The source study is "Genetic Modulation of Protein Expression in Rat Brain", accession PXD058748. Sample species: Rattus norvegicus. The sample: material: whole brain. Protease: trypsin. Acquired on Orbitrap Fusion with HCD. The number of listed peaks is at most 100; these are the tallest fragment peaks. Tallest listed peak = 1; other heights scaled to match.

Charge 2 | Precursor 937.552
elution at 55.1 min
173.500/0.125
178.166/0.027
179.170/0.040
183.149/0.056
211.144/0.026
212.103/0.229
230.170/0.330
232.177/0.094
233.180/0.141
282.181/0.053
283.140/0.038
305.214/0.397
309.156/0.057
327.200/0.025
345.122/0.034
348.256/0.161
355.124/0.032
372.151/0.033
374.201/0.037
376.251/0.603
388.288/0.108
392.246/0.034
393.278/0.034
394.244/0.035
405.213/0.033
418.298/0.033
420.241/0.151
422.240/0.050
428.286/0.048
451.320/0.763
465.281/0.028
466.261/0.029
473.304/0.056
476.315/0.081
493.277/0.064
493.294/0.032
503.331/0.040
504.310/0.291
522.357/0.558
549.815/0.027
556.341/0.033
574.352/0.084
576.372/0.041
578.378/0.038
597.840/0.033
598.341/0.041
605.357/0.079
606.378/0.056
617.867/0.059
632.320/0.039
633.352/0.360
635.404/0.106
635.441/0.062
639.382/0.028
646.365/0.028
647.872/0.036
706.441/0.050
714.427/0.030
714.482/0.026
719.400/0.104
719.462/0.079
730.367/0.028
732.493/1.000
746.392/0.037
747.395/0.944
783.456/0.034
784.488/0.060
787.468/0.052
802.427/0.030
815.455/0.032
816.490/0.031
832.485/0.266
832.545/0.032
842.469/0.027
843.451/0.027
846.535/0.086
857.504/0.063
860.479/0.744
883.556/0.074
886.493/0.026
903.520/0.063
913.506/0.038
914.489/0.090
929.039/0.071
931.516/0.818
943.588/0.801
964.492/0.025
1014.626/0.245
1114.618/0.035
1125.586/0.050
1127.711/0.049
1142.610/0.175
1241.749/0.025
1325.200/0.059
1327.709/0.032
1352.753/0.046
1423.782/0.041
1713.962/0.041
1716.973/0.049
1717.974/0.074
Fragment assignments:
732.493	y4
747.395	b4
931.516	b6
943.588	y6
451.320	y1
860.479	b5
376.251	b1
522.357	y2
305.214	intact tag
633.352	b3
504.310	b2
832.485	a5
1014.626	y7
212.103	int(PN)
1142.610	b8
348.256	a1
719.400	a4
914.489	b6-17
846.535	y5
476.315	a2
605.357	a3
929.039	prec-17^2
493.277	int(PNPLA)
903.520	a6
635.441	y3
309.156	int(PNP)
183.149	int(PL-28)
282.181	int(IAP)
1125.586	b8-17
422.240	int(PNPL)
1127.711	y8
1352.753	b10
1423.782	b11
913.506	b6-18
283.140	int(APN)
1114.618	a8
372.151	int(QEN)
730.367	b4-17
842.469	b5-18
843.451	b5-17
714.482	y4-18
211.144	int(PL)
1241.749	y9
Suggested sequence: [TMTpro]-AQENIAPNPLAK[TMTpro]
Estimated confidence: almost certain, 99%
Close rivals: nothing close
Modifications: a TMTpro tag on the N-terminus and a TMTpro tag on K12
Chemical formula: C71[13C]14H142N18[15N]4O24
Theoretical neutral mass: 1873.0918 Da
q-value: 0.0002
Order not shown by the fragments: none